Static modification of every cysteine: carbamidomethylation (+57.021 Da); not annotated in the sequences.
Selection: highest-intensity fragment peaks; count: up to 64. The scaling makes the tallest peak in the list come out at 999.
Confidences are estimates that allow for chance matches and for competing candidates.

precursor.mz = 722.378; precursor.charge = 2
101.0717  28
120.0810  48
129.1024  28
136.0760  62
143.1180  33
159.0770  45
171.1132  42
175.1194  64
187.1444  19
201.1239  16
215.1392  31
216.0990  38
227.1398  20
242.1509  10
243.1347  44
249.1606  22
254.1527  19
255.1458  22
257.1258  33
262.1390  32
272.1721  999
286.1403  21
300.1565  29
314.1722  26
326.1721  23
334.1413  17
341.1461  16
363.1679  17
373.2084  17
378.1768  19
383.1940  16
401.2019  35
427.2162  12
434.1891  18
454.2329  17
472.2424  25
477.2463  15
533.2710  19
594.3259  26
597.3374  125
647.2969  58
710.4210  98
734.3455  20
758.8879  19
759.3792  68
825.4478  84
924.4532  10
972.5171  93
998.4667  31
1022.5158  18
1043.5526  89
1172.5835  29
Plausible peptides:
#1 TGLEAFDLPLDPR (prob. 99%)
Modified residues: none; Chemical formula: C65H102N16O21; Share of listed intensity explained: 75%; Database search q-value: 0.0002; Cleavage: one end was not made by the enzyme; Stretches of unproven order: T1-G2, L3-E4, P9-D11
Explained peaks:
101.0717  28 n/a
120.0810  48 F immonium
129.1024  28 n/a
136.0760  62 n/a
143.1180  33 GL-CO internal
159.0770  45 b2
171.1132  42 GL internal
175.1194  64 y1
187.1444  19 n/a
201.1239  16 n/a
215.1392  31 LE-CO internal
216.0990  38 n/a
227.1398  20 n/a
242.1509  10 n/a
243.1347  44 LE internal
249.1606  22 n/a
254.1527  19 b3-H2O
255.1458  22 y2-NH3
257.1258  33 n/a
262.1390  32 n/a
272.1721  999 y2
286.1403  21 n/a
300.1565  29 GLE internal
314.1722  26 LEA internal
326.1721  23 DLP internal
334.1413  17 AFD internal
341.1461  16 n/a
363.1679  17 n/a
373.2084  17 a4
378.1768  19 n/a
383.1940  16 b4-H2O
401.2019  35 b4
427.2162  12 n/a
434.1891  18 n/a
454.2329  17 b5-H2O
472.2424  25 b5
477.2463  15 n/a
533.2710  19 n/a
594.3259  26 n/a
597.3374  125 y5
647.2969  58 n/a
710.4210  98 y6
734.3455  20 n/a
758.8879  19 n/a
759.3792  68 n/a
825.4478  84 y7
924.4532  10 n/a
972.5171  93 y8
998.4667  31 n/a
1022.5158  18 n/a
1043.5526  89 y9
1172.5835  29 b11

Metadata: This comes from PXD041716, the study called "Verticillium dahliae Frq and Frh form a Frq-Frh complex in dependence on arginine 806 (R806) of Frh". Sampled organism(s): Verticillium dahliae JR2. The sample: strain: JR2; material: mycelium; medium: simulated xylem medium; time: 2 days; extract: GFP pull-down eluate. Digested with trypsin. For these measurements the instrument was Q Exactive HF. Charge deconvolution was applied to those fragments whose charge was readable.